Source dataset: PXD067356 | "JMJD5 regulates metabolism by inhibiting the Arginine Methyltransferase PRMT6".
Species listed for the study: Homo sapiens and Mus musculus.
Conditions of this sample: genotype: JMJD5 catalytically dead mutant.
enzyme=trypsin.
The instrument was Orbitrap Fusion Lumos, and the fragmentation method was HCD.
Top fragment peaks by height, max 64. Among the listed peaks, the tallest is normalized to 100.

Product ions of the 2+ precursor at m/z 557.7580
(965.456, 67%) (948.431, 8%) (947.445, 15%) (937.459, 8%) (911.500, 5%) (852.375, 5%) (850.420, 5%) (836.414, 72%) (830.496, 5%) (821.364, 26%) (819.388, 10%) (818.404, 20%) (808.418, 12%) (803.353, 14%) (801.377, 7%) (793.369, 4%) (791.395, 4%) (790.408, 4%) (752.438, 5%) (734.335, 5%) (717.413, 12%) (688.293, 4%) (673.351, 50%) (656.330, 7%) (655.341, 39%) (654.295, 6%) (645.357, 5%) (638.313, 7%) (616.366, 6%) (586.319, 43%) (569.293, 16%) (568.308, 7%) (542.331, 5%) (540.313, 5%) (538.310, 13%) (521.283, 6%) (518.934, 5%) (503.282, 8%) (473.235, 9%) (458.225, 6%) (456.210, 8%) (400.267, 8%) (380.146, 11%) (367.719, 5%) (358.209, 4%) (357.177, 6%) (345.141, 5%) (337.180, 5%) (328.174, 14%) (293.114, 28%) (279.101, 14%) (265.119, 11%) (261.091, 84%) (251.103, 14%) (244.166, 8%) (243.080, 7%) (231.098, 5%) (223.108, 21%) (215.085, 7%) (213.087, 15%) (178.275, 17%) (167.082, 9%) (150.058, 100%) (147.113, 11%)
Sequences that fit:
  KTENISYEM (almost certain, 99%)
Calculated monoisotopic mass: 1113.5012 Da; Matched intensity: 75%; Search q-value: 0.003; Species: Homo sapiens; Measured neutral mass: 1113.501 Da; Specificity: one end was not made by the enzyme
Marked peaks:
(965.456, 67%)[b8] (948.431, 8%)[b8-17] (947.445, 15%)[b8-18] (937.459, 8%)[a8] (911.500, 5%)[?] (852.375, 5%)[?] (850.420, 5%)[?] (836.414, 72%)[b7] (830.496, 5%)[?] (821.364, 26%)[?] (819.388, 10%)[b7-17] (818.404, 20%)[b7-18] (808.418, 12%)[a7] (803.353, 14%)[?] (801.377, 7%)[?] (793.369, 4%)[?] (791.395, 4%)[?] (790.408, 4%)[?] (752.438, 5%)[?] (734.335, 5%)[?] (717.413, 12%)[?] (688.293, 4%)[?] (673.351, 50%)[b6] (656.330, 7%)[b6-17] (655.341, 39%)[b6-18] (654.295, 6%)[?] (645.357, 5%)[a6] (638.313, 7%)[?] (616.366, 6%)[?] (586.319, 43%)[b5] (569.293, 16%)[b5-17] (568.308, 7%)[b5-18] (542.331, 5%)[?] (540.313, 5%)[?] (538.310, 13%)[?] (521.283, 6%)[?] (518.934, 5%)[?] (503.282, 8%)[?] (473.235, 9%)[b4] (458.225, 6%)[internal-TENI] (456.210, 8%)[b4-17] (400.267, 8%)[?] (380.146, 11%)[internal-SYE] (367.719, 5%)[?] (358.209, 4%)[?] (357.177, 6%)[internal-ENI] (345.141, 5%)[internal-TEN] (337.180, 5%)[b6^2+] (328.174, 14%)[b6-18^2+] (293.114, 28%)[internal-YE] (279.101, 14%)[y2] (265.119, 11%)[internal-YE-28] (261.091, 84%)[y2-18] (251.103, 14%)[internal-SY] (244.166, 8%)[?] (243.080, 7%)[?] (231.098, 5%)[internal-TE] (223.108, 21%)[internal-SY-28] (215.085, 7%)[?] (213.087, 15%)[internal-TE-18] (178.275, 17%)[?] (167.082, 9%)[?] (150.058, 100%)[y1] (147.113, 11%)[?]